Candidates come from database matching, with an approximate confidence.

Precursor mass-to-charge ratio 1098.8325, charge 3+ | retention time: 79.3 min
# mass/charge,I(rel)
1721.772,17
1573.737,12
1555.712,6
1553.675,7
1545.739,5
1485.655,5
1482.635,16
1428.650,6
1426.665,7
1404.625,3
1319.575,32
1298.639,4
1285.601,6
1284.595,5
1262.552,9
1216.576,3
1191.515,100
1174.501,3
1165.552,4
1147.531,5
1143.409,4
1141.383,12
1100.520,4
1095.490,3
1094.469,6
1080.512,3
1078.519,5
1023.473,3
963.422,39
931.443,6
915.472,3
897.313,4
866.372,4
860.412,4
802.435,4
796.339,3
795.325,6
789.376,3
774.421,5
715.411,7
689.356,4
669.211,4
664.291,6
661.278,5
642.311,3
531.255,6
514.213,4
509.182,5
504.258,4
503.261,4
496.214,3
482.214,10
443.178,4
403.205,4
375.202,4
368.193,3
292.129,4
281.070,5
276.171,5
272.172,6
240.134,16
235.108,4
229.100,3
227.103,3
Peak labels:
* 272.172 = y2 +PR
* 504.258 = y4 +TM
* 664.291 = y5 +C(+57.02)
* 795.325 = y6 +M
* 866.372 = y7 +A
* 963.422 = y8 +P
* 482.214 = y8²⁺
* 1094.469 = y9 +M
* 1191.515 = y10 +P
* 1262.552 = y11 +A
* 1319.575 = y12 +G
* 1482.635 = y13 +Y
* 1553.675 = y14 +A
* 1721.772 = y16 +PA
* 860.412 = b8
* 1078.519 = b10 +AF
* 1165.552 = b11 +S
* 1426.665 = b14 +FGG
* 1573.737 = b15 +F
* 531.255 = b10-NH3²⁺
* 1555.712 = b15-H2O
* 1545.739 = a15
* 229.100 = internal-PM
* 235.108 = internal-FS
* 240.134 = internal-PAA
* 276.171 = internal-FK
* 292.129 = internal-SFG
* 443.178 = internal-PSEE
* 514.213 = internal-PSEEA
* 661.278 = internal-PSEEAF
Rank 1: AAFKPSEEAFSFGGFPAAYGAPMPAMC(+57.02)TMPR (firm, 99%)
Mods: carbamidomethylation on C27; Monoisotopic mass: 3293.4807 Da; Precursor error: -1.5 ppm; Bond coverage: 17 of 30; Source protein: VWFA domain-containing protein (DPMN_101876, A0A9D4LI89); Residues: 297-327; Taxon: Dreissena polymorpha; Precursor neutral mass: 3293.476 Da; Order not shown by the fragments: A1-E8, A9-F10, F12-G14, P16-A17, T28-M29, P30-R31

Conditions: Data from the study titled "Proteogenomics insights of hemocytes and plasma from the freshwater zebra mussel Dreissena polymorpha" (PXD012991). The specimen is from Dreissena polymorpha. Protein digestion was performed with trypsin. The measurements were made on Q Exactive.